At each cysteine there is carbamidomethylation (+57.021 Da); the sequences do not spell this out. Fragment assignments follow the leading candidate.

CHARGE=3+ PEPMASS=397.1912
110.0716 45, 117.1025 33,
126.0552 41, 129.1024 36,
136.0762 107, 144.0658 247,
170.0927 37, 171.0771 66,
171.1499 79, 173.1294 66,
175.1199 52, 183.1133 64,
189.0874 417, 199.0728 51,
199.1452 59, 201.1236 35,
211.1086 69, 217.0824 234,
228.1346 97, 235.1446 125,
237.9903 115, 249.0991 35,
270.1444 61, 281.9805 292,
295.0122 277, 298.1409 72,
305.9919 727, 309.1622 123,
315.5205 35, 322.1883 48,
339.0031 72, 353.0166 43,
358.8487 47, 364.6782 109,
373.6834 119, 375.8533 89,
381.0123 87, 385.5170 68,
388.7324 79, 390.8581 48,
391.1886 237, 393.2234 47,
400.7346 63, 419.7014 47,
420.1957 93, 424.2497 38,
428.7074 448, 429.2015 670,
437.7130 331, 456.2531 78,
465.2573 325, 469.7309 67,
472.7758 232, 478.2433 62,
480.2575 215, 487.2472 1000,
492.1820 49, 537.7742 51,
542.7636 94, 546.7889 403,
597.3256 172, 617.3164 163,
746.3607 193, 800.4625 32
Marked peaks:
  487.2472 y8(2+)
  429.2015 y7-NH3(2+)
  428.7074 y7-H2O(2+)
  189.0874 a2
  437.7130 y7(2+)
  391.1886 precursor-H2O(3+)
  217.0824 b2
  480.2575 y4
  746.3607 y6
  617.3164 y5
  309.1622 y5(2+)
  373.6834 y6(2+)
  364.6782 y6-H2O(2+)
  228.1346 int VQ
  298.1409 b3-H2O
  173.1294 int TV-CO
  183.1133 int TV-H2O
  478.2433 y8-H2O(2+)
  175.1199 y1
  537.7742 y9(2+)
  199.0728 b2-H2O
  322.1883 y2
  358.8487 y9(3+)
  393.2234 y3
  110.0716 Imm-H
  201.1236 int TV
Ranking:
1. N(deam)TVQEHSAFR	confident
Mods: deamidation on N1 | Intensity explained: 52% | Cleavages seen: 9 of 9 | Protein match: Glutamate receptor 3 (GRIA3, P42263) | Protein positions: 43-52 | Organism: Homo sapiens | Precursor neutral mass: 1188.552 Da | Order not fixed by the main ion series: none

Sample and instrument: The biological source of the sample is Homo sapiens. Peptides were produced with trypsin as the protease. These are HCD spectra.